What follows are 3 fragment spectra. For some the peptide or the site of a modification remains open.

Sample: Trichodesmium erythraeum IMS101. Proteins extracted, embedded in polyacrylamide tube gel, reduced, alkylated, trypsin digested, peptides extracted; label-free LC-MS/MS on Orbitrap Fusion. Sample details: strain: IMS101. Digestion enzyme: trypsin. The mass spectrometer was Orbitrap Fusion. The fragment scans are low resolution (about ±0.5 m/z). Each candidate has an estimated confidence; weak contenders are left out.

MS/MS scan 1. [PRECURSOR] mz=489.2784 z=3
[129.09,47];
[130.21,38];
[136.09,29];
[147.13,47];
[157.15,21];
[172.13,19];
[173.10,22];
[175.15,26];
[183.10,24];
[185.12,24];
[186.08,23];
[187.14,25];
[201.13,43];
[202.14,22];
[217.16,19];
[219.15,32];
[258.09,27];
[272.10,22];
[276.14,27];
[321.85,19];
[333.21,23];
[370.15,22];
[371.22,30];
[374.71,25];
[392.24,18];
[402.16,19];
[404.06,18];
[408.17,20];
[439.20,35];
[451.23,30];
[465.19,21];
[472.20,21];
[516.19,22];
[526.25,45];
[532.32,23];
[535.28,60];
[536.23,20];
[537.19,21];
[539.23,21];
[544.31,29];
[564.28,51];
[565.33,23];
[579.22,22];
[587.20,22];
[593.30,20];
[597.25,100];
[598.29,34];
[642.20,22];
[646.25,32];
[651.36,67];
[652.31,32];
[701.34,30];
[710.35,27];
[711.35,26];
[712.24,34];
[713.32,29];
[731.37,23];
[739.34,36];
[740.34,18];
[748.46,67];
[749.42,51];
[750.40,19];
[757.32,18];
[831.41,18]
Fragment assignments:
129.09	y1-18
147.13	y1
217.16	a2
402.16	y4
516.19	b5 or y5
532.32	y10(2+)
First choice: MLTGLIHPSNGVVK
Confidence in the match: outside chance, 30%
Neutral mass: 1464.813 Da

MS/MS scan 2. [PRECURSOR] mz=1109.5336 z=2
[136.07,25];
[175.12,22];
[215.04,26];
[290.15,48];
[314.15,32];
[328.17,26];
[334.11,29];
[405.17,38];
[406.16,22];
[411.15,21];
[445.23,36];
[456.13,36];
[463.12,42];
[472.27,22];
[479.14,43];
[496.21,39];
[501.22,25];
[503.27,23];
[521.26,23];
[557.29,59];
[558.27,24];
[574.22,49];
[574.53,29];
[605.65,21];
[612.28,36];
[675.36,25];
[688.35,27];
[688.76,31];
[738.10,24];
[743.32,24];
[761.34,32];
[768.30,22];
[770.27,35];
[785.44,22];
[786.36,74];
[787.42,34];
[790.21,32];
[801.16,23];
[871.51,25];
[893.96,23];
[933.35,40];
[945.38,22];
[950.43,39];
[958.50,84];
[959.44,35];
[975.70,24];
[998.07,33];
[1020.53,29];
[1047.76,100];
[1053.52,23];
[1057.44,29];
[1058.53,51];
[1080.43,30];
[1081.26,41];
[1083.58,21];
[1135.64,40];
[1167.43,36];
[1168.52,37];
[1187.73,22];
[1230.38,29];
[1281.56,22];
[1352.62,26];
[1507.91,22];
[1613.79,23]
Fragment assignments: -
First choice: no peptide assigned
Neutral mass: 2217.053 Da

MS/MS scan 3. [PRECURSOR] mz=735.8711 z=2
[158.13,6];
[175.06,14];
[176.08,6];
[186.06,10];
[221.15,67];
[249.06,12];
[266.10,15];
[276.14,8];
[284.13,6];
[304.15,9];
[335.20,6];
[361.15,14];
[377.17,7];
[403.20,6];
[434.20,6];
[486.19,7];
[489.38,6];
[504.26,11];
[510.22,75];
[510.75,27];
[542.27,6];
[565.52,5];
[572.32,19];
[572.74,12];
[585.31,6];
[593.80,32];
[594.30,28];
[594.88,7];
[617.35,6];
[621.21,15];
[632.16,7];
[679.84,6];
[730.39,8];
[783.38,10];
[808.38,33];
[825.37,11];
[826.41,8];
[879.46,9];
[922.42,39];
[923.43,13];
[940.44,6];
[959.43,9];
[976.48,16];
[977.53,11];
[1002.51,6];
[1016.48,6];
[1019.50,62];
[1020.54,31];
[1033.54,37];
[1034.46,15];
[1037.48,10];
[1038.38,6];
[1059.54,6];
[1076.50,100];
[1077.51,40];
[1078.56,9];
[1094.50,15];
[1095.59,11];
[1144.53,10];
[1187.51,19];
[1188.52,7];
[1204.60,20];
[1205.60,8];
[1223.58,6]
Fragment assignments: -
First choice: unidentified
Neutral mass: 1469.728 Da